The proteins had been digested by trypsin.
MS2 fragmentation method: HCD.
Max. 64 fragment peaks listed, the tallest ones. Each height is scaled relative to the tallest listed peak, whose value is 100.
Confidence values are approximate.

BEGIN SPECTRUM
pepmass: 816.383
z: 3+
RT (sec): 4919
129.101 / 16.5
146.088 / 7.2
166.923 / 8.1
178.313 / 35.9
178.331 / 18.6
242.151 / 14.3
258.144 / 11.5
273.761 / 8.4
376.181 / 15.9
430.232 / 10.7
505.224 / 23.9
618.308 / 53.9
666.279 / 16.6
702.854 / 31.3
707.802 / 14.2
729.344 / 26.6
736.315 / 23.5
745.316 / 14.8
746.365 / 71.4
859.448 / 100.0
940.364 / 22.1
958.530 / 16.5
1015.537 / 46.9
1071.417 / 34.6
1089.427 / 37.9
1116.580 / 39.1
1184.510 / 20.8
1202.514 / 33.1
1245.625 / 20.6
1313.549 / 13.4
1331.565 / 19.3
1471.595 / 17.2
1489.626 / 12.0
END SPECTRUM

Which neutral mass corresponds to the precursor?
The calculation (m/z − 1.00728) × 3 returns 2446.127 Da.

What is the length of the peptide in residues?
21 residues long.

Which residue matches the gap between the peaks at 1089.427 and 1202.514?
It works out to 113.087, which fits leucine or isoleucine (L/I) (residue mass 113.084).

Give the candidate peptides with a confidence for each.
EGNDLYHEMIETGVIQLENDK, probability 99%

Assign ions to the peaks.
859.448 -> y7, 746.365 -> y6, 618.308 -> y5, 1015.537 -> y9, 1116.580 -> y10, 1089.427 -> b9, 1071.417 -> b9-H2O, 1202.514 -> b10, 729.344 -> y6-NH3, 505.224 -> y4, 736.315 -> b13-H2O(2+), 1184.510 -> b10-H2O, 1245.625 -> y11, 1331.565 -> b11, 666.279 -> b11(2+), 129.101 -> y1-H2O, 376.181 -> y3, 745.316 -> b13(2+), 242.151 -> IQ internal, 707.802 -> b12-H2O(2+), 1313.549 -> b11-H2O, 1489.626 -> b13, 258.144 -> TGV internal, 430.232 -> y7(2+)